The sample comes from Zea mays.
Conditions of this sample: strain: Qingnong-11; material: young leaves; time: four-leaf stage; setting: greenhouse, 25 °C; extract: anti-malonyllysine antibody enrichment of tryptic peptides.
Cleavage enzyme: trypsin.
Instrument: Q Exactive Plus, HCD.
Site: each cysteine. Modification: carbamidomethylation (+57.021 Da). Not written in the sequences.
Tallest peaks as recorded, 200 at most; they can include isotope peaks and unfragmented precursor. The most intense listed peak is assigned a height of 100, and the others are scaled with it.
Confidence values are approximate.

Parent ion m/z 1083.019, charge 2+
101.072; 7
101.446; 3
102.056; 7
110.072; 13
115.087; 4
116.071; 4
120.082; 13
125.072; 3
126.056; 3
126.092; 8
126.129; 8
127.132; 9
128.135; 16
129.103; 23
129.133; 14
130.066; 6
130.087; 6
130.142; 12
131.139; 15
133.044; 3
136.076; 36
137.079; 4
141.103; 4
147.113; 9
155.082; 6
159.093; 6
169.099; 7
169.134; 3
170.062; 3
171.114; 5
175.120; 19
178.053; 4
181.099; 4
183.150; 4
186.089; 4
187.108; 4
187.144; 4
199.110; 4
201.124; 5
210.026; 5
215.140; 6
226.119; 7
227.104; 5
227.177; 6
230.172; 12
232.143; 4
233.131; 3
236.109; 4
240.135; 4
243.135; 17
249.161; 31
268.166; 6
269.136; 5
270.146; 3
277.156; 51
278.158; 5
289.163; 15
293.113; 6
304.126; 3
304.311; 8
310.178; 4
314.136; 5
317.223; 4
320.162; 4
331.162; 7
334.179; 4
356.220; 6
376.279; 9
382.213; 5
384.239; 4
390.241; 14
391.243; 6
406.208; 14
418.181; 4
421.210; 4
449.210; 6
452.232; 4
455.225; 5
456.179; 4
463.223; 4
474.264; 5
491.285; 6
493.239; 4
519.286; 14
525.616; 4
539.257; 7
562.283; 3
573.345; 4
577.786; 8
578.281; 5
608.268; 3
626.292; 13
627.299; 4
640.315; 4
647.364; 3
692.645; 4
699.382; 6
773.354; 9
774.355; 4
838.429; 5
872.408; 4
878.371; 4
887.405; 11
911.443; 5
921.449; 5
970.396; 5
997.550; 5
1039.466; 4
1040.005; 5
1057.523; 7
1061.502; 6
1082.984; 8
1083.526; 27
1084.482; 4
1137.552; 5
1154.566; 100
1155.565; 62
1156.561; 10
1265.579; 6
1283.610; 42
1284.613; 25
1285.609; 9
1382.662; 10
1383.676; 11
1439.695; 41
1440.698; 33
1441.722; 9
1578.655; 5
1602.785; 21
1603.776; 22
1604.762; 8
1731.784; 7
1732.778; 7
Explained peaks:
| m/z | ion |
|---|---|
| 175.120 | y1+ +R |
| 232.143 | y2+ +G |
| 289.163 | y3+ +G |
| 452.232 | y4+ +Y |
| 539.257 | y5+ +S |
| 626.292 | y6+ +S |
| 773.354 | y7+ +F |
| 887.405 | y8+ +N |
| 277.156 | b2+ +YL |
| 390.241 | b3+ +L |
| 519.286 | b4+ +E |
| 249.161 | a2+ |
| 491.285 | a4+ |
| 320.162 | YGV internal |
| 356.220 | LLE internal |
| 449.210 | EYGV internal |
| 463.223 | LEYG internal |
| 102.056 | imm E |
| 120.082 | imm F |
| 136.076 | imm Y |
| 137.079 | imm Y isotope |
| 278.158 | b2+ isotope |
| 391.243 | b3+ isotope |
| 627.299 | y6+ isotope |
| 774.355 | y7+ isotope |
Best candidate: YLLEYGVEPK[Malonyl]NFSSYGGR
How sure: 99%
Modifications: malonylation on K10
Formula: C99H141N23O32
Calculated monoisotopic mass: 2164.0113 Da
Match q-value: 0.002
Neutral mass: 2164.023 Da
Order not shown by the fragments: Y1-L2, Y5-K10